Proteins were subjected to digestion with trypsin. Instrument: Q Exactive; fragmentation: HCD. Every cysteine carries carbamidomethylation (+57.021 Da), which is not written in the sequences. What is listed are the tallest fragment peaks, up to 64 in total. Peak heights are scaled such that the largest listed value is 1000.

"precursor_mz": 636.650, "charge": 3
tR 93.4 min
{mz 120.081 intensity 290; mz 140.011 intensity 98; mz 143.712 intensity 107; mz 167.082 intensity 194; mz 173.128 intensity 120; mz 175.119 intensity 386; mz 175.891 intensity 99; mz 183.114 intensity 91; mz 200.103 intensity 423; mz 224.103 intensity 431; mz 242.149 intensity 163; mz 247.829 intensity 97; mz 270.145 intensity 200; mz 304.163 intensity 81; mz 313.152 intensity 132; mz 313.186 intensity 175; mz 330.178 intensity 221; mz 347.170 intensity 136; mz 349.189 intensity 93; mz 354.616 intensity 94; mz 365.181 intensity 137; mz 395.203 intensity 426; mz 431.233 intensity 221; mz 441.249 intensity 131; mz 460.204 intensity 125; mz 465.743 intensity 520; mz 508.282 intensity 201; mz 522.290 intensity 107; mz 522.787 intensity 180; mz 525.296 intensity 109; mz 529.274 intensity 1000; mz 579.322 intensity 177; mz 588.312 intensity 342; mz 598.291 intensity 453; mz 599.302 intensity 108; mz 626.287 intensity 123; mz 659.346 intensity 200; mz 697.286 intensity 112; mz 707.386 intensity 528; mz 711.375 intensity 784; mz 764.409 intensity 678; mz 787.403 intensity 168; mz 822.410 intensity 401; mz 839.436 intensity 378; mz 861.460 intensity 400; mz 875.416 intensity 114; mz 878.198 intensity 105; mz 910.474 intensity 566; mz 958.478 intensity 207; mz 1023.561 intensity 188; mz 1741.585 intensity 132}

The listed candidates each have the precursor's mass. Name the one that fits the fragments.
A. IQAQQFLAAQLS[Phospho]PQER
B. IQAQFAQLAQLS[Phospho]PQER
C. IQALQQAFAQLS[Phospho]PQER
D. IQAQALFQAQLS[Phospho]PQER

IQAQFAQLAQLS[Phospho]PQER, choice B. Matches among the b and y ions: 6 for A, 9 for B, 5 for C and 6 for D.

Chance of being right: 0.99
What each peak is: imm. F 120.081; y1 175.119; QA internal 200.103; b2 242.149; y2 304.163; b3 313.186; AQF internal 347.170; b4 441.249; y7-H2O++ 460.204; y4 529.274; b5 588.312; y5-H3PO4 598.291; b6 659.346; y6-H3PO4 711.375; b7 787.403; y7-H3PO4 839.436; y8-H3PO4 910.474; y9-H3PO4 1023.561